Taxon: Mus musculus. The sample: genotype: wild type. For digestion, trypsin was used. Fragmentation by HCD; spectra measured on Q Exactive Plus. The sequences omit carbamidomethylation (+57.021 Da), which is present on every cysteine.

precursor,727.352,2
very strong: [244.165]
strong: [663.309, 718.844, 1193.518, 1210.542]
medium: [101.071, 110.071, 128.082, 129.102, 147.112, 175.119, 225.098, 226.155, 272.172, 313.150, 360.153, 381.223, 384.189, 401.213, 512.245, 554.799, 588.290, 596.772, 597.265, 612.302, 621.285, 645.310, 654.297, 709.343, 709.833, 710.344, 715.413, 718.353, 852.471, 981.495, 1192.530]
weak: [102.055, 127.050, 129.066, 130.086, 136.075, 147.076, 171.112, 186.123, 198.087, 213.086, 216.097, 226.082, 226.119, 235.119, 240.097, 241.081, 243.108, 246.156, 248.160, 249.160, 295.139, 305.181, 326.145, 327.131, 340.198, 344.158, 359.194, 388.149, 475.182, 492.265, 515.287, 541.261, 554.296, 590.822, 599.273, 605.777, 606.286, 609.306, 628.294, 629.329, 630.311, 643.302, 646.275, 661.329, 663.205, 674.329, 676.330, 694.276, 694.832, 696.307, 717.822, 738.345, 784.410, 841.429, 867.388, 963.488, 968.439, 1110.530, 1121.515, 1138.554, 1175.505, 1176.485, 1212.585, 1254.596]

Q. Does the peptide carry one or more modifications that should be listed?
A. No, none.

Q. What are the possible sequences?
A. QNTEEHSLRDPK
Match confidence: very high

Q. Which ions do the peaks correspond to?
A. 101.071 = a1, 102.055 = immonium E, 110.071 = immonium H, 129.102 = y1-H2O, 130.086 = y1-NH3, 147.112 = y1, 198.087 = internal NT-H2O, 213.086 = internal DP, 216.097 = internal NT, 225.098 = b2-H2O, 226.082 = b2-NH3, 226.155 = y2-H2O, 243.108 = b2, 244.165 = y2, 326.145 = b3-H2O, 327.131 = b3-NH3, 344.158 = b3, 359.194 = y3, 515.287 = y4, 596.772 = b10-H2O(2+), 597.265 = b10-NH3(2+), 605.777 = b10(2+), 654.297 = b11(2+), 715.413 = y6, 718.353 = parent-H2O(2+), 718.844 = parent-NH3(2+), 852.471 = y7, 963.488 = y8-H2O, 981.495 = y8, 1192.530 = b10-H2O, 1193.518 = b10-NH3, 1210.542 = b10

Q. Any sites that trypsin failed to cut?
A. Missed cleavage count: 1; located after R9.

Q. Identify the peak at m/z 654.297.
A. m/z 654.297 is due to b11(2+), that is, the first 11 residues (QNTEEHSLRDP), charge 2+.

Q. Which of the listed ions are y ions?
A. y1, y2, y3, y4, y6, y7 and y8.

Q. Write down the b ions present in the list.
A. b2, b3, b10 and b11.